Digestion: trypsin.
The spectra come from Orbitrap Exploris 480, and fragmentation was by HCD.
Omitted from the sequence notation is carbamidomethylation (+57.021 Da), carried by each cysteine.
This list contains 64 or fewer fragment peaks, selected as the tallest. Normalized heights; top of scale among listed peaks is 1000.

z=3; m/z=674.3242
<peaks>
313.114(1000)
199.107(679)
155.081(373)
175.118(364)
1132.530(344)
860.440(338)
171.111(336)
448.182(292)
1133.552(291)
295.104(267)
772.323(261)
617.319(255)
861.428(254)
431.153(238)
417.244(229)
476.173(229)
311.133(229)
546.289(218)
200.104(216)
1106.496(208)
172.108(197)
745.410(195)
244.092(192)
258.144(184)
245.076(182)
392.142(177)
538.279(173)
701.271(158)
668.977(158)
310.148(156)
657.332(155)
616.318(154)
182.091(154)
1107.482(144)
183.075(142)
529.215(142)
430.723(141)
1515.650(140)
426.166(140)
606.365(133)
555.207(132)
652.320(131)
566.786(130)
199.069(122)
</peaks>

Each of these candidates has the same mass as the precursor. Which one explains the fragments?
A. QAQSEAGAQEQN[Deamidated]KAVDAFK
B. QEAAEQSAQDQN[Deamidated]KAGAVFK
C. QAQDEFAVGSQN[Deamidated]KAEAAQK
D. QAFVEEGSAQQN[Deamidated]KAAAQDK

C, namely QAQDEFAVGSQN[Deamidated]KAEAAQK. Count the b and y ions that match: 1 for A, 1 for B, 10 for C and 1 for D.

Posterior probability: 98%
Interpreted peaks:
417.244,y(4)
546.289,y(5)
617.319,y(6)
745.410,y(7)
860.440,y(8)
430.723,y(8)^2
538.279,y(10)^2
566.786,y(11)^2
616.318,y(12)^2
200.104,b(2)
258.144,y(2)-NH3
182.091,b(2)-H2O
183.075,b(2)-NH3
310.148,b(3)-H2O
311.133,b(3)-NH3
426.166,b(4)-NH3
555.207,b(5)-NH3
772.323,b(7)-H2O
172.108,a(2)
392.142,internal-DEF